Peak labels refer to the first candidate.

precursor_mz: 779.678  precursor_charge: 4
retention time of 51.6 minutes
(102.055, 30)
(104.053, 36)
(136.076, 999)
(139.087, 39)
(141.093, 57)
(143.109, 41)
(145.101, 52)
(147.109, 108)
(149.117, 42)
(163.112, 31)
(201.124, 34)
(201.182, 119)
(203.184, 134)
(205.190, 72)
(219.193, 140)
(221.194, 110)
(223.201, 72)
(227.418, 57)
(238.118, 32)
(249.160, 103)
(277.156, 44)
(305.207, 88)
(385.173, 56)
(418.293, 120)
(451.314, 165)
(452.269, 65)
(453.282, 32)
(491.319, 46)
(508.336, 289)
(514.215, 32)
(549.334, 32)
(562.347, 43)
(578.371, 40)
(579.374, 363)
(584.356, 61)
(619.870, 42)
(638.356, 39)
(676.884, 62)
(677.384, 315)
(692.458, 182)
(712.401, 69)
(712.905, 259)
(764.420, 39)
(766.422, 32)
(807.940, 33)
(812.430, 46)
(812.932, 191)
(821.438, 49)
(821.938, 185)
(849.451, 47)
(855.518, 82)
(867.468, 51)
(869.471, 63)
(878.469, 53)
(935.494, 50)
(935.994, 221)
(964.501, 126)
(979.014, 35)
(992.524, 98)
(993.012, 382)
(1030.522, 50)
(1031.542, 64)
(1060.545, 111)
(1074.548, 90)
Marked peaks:
| m/z | ion |
|---|---|
| 451.314 | y1 |
| 508.336 | y2 |
| 579.374 | y3 |
| 692.458 | y4 |
| 855.518 | y5 |
| 418.293 | b1 |
| 549.334 | b2 |
| 491.319 | b3++ |
| 584.356 | b5++ |
| 619.870 | b6++ |
| 677.384 | b7++ |
| 712.905 | b8++ |
| 821.938 | b10++ |
| 878.469 | b11++ |
| 935.994 | b12++ |
| 964.501 | b13++ |
| 993.012 | b14++ |
| 1074.548 | b15++ |
| 562.347 | y3-NH3 |
| 1030.522 | y17-H2O++ |
| 812.932 | b10-H2O++ |
| 869.471 | b11-H2O++ |
| 201.124 | int SL |
| 249.160 | int YL-CO |
| 277.156 | int YL |
| 102.055 | immonium E |
| 104.053 | immonium M |
| 136.076 | immonium Y |
Top candidate: [+304.2054]-IMK[+304.2054]GEADAMSLDGGYLYIAGK[+304.2054], almost certain, 99%
Mods: an iTRAQ 8-plex tag on the N-terminus, an iTRAQ 8-plex tag on K3 and an iTRAQ 8-plex tag on K21
Chemical formula: C118[13C]21H227N32[15N]3O40S2
Explained intensity: 67%
Cleavages seen: 18 of 20
Observed mass: 3114.683 Da

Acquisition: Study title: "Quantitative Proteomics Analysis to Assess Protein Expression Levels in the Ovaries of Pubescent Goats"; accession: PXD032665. The specimen is from Capra hircus. Conditions of this sample: strain: Anhui white goat; material: ovary; itraq mix: prepubertal and pubertal ovaries. The protease used was trypsin. MS/MS acquired on Q Exactive HF.